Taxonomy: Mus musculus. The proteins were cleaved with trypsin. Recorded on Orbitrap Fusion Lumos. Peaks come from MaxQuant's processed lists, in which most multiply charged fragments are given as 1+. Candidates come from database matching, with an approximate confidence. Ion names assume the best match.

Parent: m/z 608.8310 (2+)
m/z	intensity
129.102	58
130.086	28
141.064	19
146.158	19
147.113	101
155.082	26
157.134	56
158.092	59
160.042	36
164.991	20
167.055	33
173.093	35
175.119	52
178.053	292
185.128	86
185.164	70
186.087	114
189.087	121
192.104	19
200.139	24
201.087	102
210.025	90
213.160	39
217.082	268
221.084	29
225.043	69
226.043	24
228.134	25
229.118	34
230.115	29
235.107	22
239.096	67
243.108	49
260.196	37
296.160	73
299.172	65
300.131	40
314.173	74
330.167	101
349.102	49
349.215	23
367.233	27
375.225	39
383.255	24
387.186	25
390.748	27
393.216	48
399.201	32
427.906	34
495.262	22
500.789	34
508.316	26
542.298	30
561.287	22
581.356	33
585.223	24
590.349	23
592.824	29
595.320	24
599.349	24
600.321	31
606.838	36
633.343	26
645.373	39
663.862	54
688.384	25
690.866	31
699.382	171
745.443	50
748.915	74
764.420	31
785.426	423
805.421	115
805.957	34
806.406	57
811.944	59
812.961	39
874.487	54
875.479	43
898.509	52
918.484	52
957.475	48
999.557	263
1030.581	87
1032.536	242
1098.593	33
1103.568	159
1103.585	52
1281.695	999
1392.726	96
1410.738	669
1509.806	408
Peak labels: 129.102 is y1-H2O, 130.086 is y1-NH3, 147.113 is y1, 157.134 is a2, 185.128 is b2, 260.196 is y2, 299.172 is b3, 508.316 is y4, 600.321 is prec-NH3++, 645.373 is y5, 918.484 is y7, 957.475 is b8, 1032.536 is y8, 1103.568 is y9
Top hit: IANLC(cam)HTFIK, high
Elemental formula: C55H89N15O14S
Matched intensity: 13%
Cleavages seen: 7 of 9
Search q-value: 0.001
Species: Mus musculus